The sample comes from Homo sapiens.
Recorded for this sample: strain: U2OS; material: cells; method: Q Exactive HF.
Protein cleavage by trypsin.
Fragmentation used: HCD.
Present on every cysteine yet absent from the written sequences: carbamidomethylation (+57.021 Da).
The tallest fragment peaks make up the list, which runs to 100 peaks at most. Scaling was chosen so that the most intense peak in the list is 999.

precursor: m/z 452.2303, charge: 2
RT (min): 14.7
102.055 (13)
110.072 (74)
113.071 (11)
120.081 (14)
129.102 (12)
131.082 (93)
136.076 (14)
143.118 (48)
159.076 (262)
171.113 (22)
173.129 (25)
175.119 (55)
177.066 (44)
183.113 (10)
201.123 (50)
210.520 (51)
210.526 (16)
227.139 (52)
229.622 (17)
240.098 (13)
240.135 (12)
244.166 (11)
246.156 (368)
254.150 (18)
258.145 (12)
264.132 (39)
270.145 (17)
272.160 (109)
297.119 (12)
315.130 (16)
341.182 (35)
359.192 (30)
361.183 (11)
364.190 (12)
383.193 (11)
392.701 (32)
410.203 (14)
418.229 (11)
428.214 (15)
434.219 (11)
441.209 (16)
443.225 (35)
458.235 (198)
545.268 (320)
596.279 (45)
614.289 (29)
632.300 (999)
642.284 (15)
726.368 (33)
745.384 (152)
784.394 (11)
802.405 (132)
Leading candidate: TGLSSPDAR
Reliability: almost certain
Molecular formula: C36H62N12O15; Monoisotopic mass: 902.4458 Da; Precursor error: +0.3 ppm; Intensity explained: 86%; Protein: Nuclear factor of activated T-cells, cytoplasmic 2 (NFATC2, Q13469); Organism: Homo sapiens; Neutral mass: 902.446 Da; Residues the ladder does not order: none
Peak identities: 131.082 a2+ | 143.118 internal-GL-CO | 159.076 b2+ | 171.113 internal-GL | 173.129 internal-LS-CO | 175.119 y1+ | 183.113 internal-LS-H2O | 201.123 internal-LS | 229.622 y4++ | 240.135 internal-GLS-H2O | 244.166 a3+ | 246.156 y2+ | 254.150 b3-H2O+ | 258.145 internal-GLS | 264.132 y5-H2O++ | 272.160 b3+ | 341.182 b4-H2O+ | 359.192 b4+ | 361.183 y3+ | 364.190 y7-H2O++ | 392.701 y8-H2O++ | 428.214 b5-H2O+ | 441.209 y4-NH3+ | 443.225 prec-H2O++ | 458.235 y4+ | 545.268 y5+ | 614.289 y6-H2O+ | 632.300 y6+ | 745.384 y7+ | 784.394 y8-H2O+ | 802.405 y8+